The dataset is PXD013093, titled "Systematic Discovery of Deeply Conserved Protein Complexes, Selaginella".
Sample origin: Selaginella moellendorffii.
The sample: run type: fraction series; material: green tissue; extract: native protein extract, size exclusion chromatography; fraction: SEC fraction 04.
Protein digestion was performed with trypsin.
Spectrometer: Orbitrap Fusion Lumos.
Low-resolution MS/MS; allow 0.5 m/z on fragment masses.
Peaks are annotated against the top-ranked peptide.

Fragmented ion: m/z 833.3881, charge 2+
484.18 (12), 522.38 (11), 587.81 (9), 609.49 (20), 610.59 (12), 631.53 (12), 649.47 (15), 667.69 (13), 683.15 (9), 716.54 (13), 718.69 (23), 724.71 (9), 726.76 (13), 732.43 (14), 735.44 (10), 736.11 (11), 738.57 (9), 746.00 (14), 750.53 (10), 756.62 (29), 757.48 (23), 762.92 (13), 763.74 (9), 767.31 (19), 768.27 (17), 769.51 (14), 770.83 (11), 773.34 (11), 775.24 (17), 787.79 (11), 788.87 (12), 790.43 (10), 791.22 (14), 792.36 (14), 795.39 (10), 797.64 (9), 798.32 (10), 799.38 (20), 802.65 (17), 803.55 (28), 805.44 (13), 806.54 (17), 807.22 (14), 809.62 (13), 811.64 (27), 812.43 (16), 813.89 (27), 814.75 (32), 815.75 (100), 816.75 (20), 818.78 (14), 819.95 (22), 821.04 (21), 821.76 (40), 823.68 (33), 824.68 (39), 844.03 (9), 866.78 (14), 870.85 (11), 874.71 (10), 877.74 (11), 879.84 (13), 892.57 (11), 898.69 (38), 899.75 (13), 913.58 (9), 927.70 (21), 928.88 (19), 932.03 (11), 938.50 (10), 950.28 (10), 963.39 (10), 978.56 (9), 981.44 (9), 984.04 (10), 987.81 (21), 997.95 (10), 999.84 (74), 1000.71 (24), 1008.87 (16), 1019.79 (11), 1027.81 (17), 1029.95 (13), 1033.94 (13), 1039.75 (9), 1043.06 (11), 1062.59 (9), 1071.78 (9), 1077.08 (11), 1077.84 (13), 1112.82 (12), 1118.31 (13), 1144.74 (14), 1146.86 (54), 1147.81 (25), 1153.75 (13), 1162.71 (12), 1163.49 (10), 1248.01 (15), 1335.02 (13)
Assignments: 609.49 = y5 | 756.62 = y6 +F | 898.69 = y8 +AA | 999.84 = y9 +T | 1146.86 = y10 +F | 1144.74 = b11 | 738.57 = y6-H2O | 809.62 = y7-H2O | 649.47 = b6-H2O | 750.53 = b7-H2O | 892.57 = b9-H2O | 824.68 = p-H2O 2+ | 899.75 = y8 M+1 | 1000.71 = y9 M+1 | 1147.81 = y10 M+1
Peptide call: SEDSTFTAAFSDLFK [99%]
Theoretical neutral mass: 1664.7570 Da
Mass error: +2.8 ppm
Intensity explained: 23%
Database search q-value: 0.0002
Measured neutral mass: 1664.762 Da
Stretches of unproven order: S1-T5, D12-K15